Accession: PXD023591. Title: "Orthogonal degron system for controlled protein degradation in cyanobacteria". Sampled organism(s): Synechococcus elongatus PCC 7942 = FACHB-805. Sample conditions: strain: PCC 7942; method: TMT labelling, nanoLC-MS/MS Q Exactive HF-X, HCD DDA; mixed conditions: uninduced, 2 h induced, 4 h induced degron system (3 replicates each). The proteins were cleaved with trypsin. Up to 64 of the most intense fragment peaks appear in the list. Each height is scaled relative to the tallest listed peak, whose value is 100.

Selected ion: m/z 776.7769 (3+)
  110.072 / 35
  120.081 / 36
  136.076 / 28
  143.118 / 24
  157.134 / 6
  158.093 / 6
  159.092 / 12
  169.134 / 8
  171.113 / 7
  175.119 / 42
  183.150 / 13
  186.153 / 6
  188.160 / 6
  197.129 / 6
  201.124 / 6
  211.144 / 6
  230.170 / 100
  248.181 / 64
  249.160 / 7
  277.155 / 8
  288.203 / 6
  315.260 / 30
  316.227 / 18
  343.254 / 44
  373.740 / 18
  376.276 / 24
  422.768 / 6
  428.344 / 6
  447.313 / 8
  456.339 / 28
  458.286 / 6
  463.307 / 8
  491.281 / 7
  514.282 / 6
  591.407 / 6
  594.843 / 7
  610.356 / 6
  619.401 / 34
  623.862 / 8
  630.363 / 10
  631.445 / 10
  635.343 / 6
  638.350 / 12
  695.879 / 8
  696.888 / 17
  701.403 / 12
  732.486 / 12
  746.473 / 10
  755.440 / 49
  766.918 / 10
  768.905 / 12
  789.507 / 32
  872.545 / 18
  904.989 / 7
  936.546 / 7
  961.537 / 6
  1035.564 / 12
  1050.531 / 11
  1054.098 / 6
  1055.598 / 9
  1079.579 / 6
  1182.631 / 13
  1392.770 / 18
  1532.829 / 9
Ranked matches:
- (tmt)-IIYLGM(ox)PLFSSDDVK(tmt)R [almost certain, 99%]
Elemental formula: C101[13C]8H176N22[15N]2O29S
Calculated mass: 2327.2965 Da
Protein match: Putative ATP-dependent Clp protease proteolytic subunit-like (clpR, Q9L4P4)
Species: Synechococcus elongatus
Neutral mass: 2327.309 Da
Fragment matches: y1 = 175.119, y3 = 631.445, y3++ = 316.227, y4 = 746.473, y4++ = 373.740, y7 = 1035.564, y8 = 1182.631, y10 = 1392.770, y10++ = 696.888, b1 = 343.254, b2 = 456.339, b3 = 619.401, b4 = 732.486, b5 = 789.507, b6 = 936.546, y1-NH3 = 158.093, y12-CH4SO = 1532.829, b6-CH4SO = 872.545, a1 = 315.260, a2 = 428.344, a3 = 591.407, p-CH4SO+++ = 755.440, internal LG-CO = 143.118, internal LG = 171.113, internal PL-CO = 183.150, internal PL = 211.144, internal IY-CO = 249.160, internal IY = 277.155, imm F = 120.081, imm Y = 136.076, intact tag = 230.170